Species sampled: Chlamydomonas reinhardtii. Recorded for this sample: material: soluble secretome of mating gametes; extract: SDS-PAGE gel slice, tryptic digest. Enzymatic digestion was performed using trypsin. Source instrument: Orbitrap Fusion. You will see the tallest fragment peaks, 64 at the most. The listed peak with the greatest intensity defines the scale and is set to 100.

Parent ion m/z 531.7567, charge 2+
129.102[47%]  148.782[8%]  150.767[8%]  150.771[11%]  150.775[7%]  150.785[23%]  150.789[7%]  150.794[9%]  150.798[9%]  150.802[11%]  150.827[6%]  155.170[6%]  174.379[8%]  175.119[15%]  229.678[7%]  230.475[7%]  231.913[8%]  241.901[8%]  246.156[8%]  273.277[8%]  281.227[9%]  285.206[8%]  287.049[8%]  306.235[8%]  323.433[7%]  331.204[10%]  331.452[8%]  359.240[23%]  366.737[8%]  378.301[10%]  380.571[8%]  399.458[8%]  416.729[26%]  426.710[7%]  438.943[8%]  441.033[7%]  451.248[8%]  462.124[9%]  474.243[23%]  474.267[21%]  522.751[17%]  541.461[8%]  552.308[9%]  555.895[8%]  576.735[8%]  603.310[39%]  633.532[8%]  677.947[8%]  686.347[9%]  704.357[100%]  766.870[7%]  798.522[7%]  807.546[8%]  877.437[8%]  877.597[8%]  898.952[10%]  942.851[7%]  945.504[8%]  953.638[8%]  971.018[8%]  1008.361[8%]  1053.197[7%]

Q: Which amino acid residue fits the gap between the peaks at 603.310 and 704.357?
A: The interval measures 101.047 and matches threonine (T), residue mass 101.048.

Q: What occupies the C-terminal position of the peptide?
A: R (arginine).

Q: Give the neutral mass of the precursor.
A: It comes to 1061.499 Da, via (m/z − 1.00728) × 2.

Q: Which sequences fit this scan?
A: DDKTEDLAR, probability 99%

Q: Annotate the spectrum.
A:
175.119,y1
246.156,y2
359.240,y3
416.729,y7++
474.243,y8++
474.267,y4
522.751,precursor-H2O++
603.310,y5
686.347,y6-H2O
704.357,y6